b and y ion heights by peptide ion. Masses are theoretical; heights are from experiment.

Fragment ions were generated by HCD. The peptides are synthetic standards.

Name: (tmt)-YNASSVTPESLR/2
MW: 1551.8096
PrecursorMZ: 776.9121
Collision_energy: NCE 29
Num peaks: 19
175.119 63 y1
375.235 57 y3
393.234 53 b1
507.276 29 b2
578.314 31 b3
601.330 28 y5
665.346 9 b4
702.378 9 y6
752.378 30 b5
801.446 10 y7
851.446 41 b6
888.479 26 y8
952.494 100 b7
975.511 43 y9
1046.548 24 y10
1160.591 79 y11
1178.589 50 b9
1265.621 10 b10
1378.705 30 b11

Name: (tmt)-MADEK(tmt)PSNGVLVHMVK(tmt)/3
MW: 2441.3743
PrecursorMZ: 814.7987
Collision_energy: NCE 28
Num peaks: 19
372.225 33 y4^2+
376.276 44 y1
475.344 44 y2
517.291 22 b5^2+
547.275 33 b3
606.385 44 y3
694.866 11 b9^2+
705.410 11 y11^2+
743.444 78 y4
744.400 67 b10^2+
800.942 78 b11^2+
842.512 22 y5
850.476 100 b12^2+
884.039 11 y12^2+
919.006 44 b13^2+
948.561 44 y13^2+
955.596 22 y6
984.526 22 b14^2+
1041.593 11 y15^2+

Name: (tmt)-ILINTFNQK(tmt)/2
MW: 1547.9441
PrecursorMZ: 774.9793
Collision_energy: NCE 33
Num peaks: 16
343.254 100 b1
376.276 32 y1
456.338 75 b2
504.334 15 y2
569.422 32 b3
618.377 17 y3
683.465 13 b4
765.446 11 y4
784.513 8 b5
866.493 9 y5
931.581 3 b6
980.536 19 y6
1045.624 3 b7
1093.620 11 y7
1173.683 2 b8
1206.704 13 y8

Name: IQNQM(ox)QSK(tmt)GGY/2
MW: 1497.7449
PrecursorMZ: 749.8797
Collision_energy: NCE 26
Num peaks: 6
242.150 50 b2
629.308 50 y9^2+
740.414 100 y5
868.473 50 y6
1015.508 50 y7
1257.609 50 y9

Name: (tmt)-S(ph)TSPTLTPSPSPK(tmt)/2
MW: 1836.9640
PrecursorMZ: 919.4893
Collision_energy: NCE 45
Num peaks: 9
376.276 21 y1
397.169 7 b1
473.328 100 y2
560.361 9 y3
585.248 1 b3
657.413 34 y4
744.445 9 y5
841.498 12 y6
942.546 2 y7

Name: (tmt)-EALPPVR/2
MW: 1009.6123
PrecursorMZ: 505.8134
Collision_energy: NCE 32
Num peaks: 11
175.119 72 y1
359.213 18 b1
371.240 3 y3
430.250 23 b2
468.293 24 y4
543.334 100 b3
581.377 6 y5
640.387 7 b4
652.414 18 y6
737.440 1 b5
836.508 16 b6

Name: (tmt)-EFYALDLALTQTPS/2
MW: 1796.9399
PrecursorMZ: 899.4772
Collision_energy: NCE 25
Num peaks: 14
203.103 100 y2
304.150 32 y3
432.209 4 y4
533.257 4 y5
669.345 5 b3
740.382 11 b4
853.466 9 b5
968.493 22 b6
1081.577 17 b7
1152.614 40 b8
1265.698 36 b9
1366.746 15 b10
1494.804 6 b11
1595.852 7 b12

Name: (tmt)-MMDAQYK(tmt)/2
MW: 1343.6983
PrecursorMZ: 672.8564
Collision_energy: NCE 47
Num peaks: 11
361.211 60 b1
376.276 51 y1
492.251 21 b2
539.339 27 y2
607.278 100 b3
667.398 8 y3
678.315 21 b4
738.435 14 y4
806.374 16 b5
853.462 3 y5
984.502 3 y6

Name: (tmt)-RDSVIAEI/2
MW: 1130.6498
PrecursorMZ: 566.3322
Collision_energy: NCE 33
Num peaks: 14
132.102 8 y1
261.145 4 y2
332.182 3 y3
344.203 8 b4^2+
386.271 1 b1
400.745 26 b5^2+
436.264 38 b6^2+
445.266 2 y4
500.785 100 b7^2+
588.330 2 b3
687.399 6 b4
800.483 9 b5
871.520 10 b6
1000.562 7 b7

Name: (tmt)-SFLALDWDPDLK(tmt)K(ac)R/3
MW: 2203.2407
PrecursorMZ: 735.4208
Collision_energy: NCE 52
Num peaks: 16
175.119 52 y1
317.202 97 b1
345.224 12 y2
351.745 1 y3^2+
408.287 19 y4^2+
464.271 100 b2
465.800 1 y5^2+
514.327 11 y6^2+
577.355 60 b3
648.392 31 b4
702.482 2 y3
761.476 3 b5
815.566 7 y4
876.503 11 b6
930.593 1 y5
1027.646 7 y6

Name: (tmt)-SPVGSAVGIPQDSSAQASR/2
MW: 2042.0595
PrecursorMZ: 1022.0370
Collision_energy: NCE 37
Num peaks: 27
175.119 26 y1
262.151 6 y2
317.202 65 b1
333.188 7 y3
414.255 5 b2
461.247 7 y4
513.323 14 b3
532.284 7 y5
570.345 15 b4
619.316 9 y6
657.377 30 b5
706.348 100 y7
728.414 33 b6
821.375 9 y8
827.482 20 b7
884.504 48 b8
949.433 3 y9
997.588 14 b9
1046.486 53 y10
1159.570 4 y11
1216.592 20 y12
1315.660 8 y13
1386.697 5 y14
1473.729 3 y15
1530.751 9 y16
1629.819 2 y17
1726.872 9 y18

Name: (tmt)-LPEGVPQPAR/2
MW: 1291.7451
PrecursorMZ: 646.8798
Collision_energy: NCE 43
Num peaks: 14
175.119 57 y1
246.156 2 y2
343.209 27 y3
343.254 100 b1
440.307 2 b2
471.267 2 y4
568.320 48 y5
569.350 17 b3
626.371 38 b4
667.389 3 y6
724.410 46 y7
725.440 39 b5
853.453 8 y8
950.505 87 y9

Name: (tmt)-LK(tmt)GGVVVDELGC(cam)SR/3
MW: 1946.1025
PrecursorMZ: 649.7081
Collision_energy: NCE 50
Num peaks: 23
175.119 82 y1
262.151 26 y2
343.254 40 b1
350.760 15 b2^2+
379.270 17 b3^2+
407.781 100 b4^2+
422.182 10 y3
457.315 75 b5^2+
479.203 34 y4
506.850 44 b6^2+
556.384 9 b7^2+
592.287 47 y5
613.897 41 b8^2+
700.512 9 b2
721.330 66 y6
814.555 22 b4
836.357 14 y7
913.624 12 b5
935.425 12 y8
1012.692 5 b6
1034.494 7 y9
1226.787 5 b8
1247.605 7 y12